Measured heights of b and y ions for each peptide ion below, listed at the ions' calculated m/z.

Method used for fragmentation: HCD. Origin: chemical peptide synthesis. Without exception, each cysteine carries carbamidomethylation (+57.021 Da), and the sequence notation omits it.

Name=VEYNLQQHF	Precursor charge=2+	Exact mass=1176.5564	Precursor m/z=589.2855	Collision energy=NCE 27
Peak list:
166.086/21 y1
229.118/714 b2
303.145/172 y2
336.677/7 y5^2
392.182/53 b3
393.698/18 y6^2
431.204/105 y3
475.230/180 y7^2
506.225/49 b4
506.746/10 b8^2
539.751/19 y8^2
559.262/202 y4
619.309/43 b5
672.346/249 y5
747.367/7 b6
786.389/367 y6
949.453/999 y7
1078.495/197 y8
//

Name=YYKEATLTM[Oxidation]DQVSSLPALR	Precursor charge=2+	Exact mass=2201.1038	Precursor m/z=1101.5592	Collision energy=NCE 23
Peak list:
175.119/384 y1
456.293/999 y4
584.271/158 b4
655.309/285 b5
743.441/519 y7
756.356/250 b6
869.440/480 b7
938.496/577 y17^2
1020.028/155 y18^2
1085.595/218 y10
1232.630/359 y11
1333.678/682 y12
1547.810/238 y14
1618.847/260 y15
1633.741/171 b14
1746.825/480 b15
//

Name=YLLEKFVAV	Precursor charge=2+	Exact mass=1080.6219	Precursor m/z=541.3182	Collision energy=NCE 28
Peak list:
118.086/279 y1
189.123/336 y2
277.155/719 b2
288.192/10 y3
390.239/65 b3
397.726/7 b6^2
403.245/47 y7^2
435.260/24 y4
459.787/16 y8^2
519.281/76 b4
563.355/161 y5
647.376/44 b5
692.398/293 y6
794.445/163 b6
805.482/999 y7
893.513/243 b7
918.566/138 y8
964.550/204 b8
//